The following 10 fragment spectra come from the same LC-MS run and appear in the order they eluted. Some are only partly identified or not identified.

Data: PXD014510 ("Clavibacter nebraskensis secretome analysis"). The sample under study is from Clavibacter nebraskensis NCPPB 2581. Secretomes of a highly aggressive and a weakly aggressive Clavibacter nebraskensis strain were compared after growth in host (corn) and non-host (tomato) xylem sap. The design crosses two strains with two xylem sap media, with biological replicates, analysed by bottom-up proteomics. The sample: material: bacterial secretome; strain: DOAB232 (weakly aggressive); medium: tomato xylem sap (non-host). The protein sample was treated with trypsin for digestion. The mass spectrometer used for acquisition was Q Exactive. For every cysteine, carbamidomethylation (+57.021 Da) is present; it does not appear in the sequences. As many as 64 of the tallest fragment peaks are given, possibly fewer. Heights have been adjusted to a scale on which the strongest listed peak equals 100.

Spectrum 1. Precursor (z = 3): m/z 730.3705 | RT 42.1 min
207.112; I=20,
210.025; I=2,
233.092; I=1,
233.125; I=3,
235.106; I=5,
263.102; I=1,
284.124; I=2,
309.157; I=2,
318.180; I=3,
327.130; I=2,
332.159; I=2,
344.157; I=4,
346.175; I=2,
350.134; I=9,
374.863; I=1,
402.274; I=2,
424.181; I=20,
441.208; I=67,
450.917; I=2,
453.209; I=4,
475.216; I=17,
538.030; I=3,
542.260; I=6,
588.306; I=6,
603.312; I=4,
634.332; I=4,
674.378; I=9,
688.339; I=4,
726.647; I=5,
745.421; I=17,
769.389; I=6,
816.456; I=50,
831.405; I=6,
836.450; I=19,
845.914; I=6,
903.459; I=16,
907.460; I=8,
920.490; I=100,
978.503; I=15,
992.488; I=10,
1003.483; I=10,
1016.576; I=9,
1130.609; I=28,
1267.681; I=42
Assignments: 402.274 is y4; 674.378 is y7; 745.421 is y8; 816.456 is y9; 1016.576 is y11; 1130.609 is y12; 1267.681 is y13; 634.332 is y13(2+); 836.450 is y16(2+); 920.490 is y18(2+); 235.106 is b2; 350.134 is b3; 207.112 is a2; 263.102 is int FD; 284.124 is int DPA; 332.159 is int PAY; 344.157 is int ANGT
Candidates: {"SFDPAYLQHNTVAANGTAALK": "99%"}
PTMs: none
Explained intensity: 58%
Backbone bonds with an ion: 10 of 20

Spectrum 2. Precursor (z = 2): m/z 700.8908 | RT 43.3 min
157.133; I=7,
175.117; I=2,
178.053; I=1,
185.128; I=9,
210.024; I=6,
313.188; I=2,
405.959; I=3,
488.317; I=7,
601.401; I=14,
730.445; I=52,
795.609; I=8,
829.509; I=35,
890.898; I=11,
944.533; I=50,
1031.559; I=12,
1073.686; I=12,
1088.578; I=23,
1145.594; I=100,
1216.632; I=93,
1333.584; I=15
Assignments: 175.117 is y1; 488.317 is y4; 601.401 is y5; 730.445 is y6; 829.509 is y7; 944.533 is y8; 1031.559 is y9; 1088.578 is y10; 1145.594 is y11; 1216.632 is y12; 185.128 is b2; 313.188 is b4; 157.133 is a2
Candidates: {"ALAGGSDVELTVIR": "99%"}
PTMs: none
Explained intensity: 88%
Backbone bonds with an ion: 10 of 13

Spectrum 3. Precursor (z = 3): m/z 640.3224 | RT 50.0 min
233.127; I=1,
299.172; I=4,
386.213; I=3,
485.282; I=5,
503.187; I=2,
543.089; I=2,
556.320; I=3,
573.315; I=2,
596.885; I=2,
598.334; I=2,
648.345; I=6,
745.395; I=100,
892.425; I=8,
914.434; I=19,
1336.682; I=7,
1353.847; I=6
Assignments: 386.213 is y4; 485.282 is y5; 648.345 is y6; 745.395 is y7; 892.425 is y8; 299.172 is b3; 598.334 is b5; 914.434 is b9; 573.315 is int PYVGR
Candidates: {"IQGLWGGSDIM(ox)PYVGRPG": "90%"}
PTMs: oxidation on M11
Explained intensity: 87%
Backbone bonds with an ion: 8 of 17

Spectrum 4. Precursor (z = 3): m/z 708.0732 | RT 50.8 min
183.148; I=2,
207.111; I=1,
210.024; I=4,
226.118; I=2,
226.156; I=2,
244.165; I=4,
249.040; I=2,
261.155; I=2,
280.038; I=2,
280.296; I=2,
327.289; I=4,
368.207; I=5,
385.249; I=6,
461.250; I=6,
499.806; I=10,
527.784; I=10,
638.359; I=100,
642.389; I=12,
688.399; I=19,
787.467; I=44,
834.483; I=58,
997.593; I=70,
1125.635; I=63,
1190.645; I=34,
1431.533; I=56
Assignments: 261.155 is y2; 688.399 is y6; 787.467 is y7; 997.593 is y9; 638.359 is b6; 368.207 is b7(2+); 834.483 is b8; 527.784 is b10(2+); 226.118 is int GAP
Candidates: {"RPVVADPVYGAPIVSQLVNK": "90%"}
PTMs: none
Explained intensity: 60%
Backbone bonds with an ion: 8 of 19

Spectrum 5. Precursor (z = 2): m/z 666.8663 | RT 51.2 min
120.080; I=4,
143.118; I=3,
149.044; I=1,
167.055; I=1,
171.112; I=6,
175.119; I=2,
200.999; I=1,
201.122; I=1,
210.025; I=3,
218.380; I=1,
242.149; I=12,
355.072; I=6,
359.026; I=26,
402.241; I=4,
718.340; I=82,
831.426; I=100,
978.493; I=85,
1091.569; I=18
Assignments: 175.119 is y1; 402.241 is y3; 718.340 is y6; 831.426 is y7; 978.493 is y8; 1091.569 is y9; 171.112 is b2; 242.149 is b3; 143.118 is a2; 201.122 is int IS; 120.080 is immonium F
Candidates: {"GLALFISNDNLR": "99%"}
PTMs: none
Explained intensity: 89%
Backbone bonds with an ion: 7 of 11

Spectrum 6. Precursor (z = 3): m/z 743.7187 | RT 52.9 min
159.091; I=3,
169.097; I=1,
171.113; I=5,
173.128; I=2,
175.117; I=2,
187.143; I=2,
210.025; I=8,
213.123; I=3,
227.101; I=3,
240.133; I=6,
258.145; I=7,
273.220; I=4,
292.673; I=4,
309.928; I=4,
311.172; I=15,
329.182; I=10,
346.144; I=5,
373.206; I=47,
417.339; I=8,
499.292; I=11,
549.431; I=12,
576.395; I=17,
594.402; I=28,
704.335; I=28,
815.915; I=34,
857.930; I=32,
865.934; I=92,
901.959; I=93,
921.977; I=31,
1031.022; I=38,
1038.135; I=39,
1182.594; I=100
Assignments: 373.206 is y3; 704.335 is y6; 1182.594 is y10; 865.934 is y15(2+); 171.113 is b2; 258.145 is b3; 329.182 is b4; 499.292 is b6; 240.133 is b3-H2O; 311.172 is b4-H2O; 227.101 is int EP
Candidates: {"AVSAVATFSNVDHILTTEPEK": "90%"}
PTMs: none
Explained intensity: 47%
Backbone bonds with an ion: 7 of 20

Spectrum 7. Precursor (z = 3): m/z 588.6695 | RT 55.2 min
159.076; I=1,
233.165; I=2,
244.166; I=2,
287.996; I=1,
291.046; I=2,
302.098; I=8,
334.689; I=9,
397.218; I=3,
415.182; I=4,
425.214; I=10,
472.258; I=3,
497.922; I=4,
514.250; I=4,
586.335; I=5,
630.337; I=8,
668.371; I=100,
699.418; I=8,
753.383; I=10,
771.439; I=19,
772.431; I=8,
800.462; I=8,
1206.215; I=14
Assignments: 244.166 is y2; 668.371 is y7; 334.689 is y7(2+); 302.098 is b3; 415.182 is b4; 514.250 is b5; 753.383 is b8-H2O; 159.076 is a2; 425.214 is int PGAQA
Candidates: {"DADLVIGSVLIPGAQAPK": "90%"}
PTMs: none
Explained intensity: 63%
Backbone bonds with an ion: 5 of 17

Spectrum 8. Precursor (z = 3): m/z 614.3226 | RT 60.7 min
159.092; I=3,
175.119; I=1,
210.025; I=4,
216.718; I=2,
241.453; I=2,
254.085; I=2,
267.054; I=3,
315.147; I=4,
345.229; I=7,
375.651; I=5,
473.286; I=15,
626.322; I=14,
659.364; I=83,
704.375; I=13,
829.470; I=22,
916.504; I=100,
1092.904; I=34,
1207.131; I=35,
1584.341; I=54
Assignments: 175.119 is y1; 345.229 is y3; 473.286 is y4; 659.364 is y5; 829.470 is y7; 916.504 is y8; 626.322 is b6; 315.147 is int WQ; 159.092 is immonium W
Candidates: {"TPEQAVEGLSGLWQGIR": "90%"}
PTMs: none
Explained intensity: 62%
Backbone bonds with an ion: 7 of 16

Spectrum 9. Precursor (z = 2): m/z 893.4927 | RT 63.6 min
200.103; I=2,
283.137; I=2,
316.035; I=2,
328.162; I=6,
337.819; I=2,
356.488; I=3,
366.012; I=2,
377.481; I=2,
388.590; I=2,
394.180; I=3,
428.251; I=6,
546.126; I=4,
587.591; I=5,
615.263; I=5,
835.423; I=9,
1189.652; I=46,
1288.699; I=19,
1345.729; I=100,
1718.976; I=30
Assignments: 835.423 is y7; 1189.652 is y10; 1345.729 is y12; 200.103 is b2; 328.162 is b3
Candidates: {"AQQLGVQLLSLDELMK": "90%"}
PTMs: none
Explained intensity: 65%
Backbone bonds with an ion: 5 of 15

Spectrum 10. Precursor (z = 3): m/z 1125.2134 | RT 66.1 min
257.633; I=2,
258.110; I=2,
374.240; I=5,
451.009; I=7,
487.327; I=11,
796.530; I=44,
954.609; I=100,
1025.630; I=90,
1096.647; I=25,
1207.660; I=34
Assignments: 374.240 is y4; 487.327 is y5; 796.530 is y8; 954.609 is y10; 1025.630 is y11; 258.110 is int QE
Candidates: {"DFTQEGGPQSFIYDASENYQAAGTPLVILGGK": "60%"}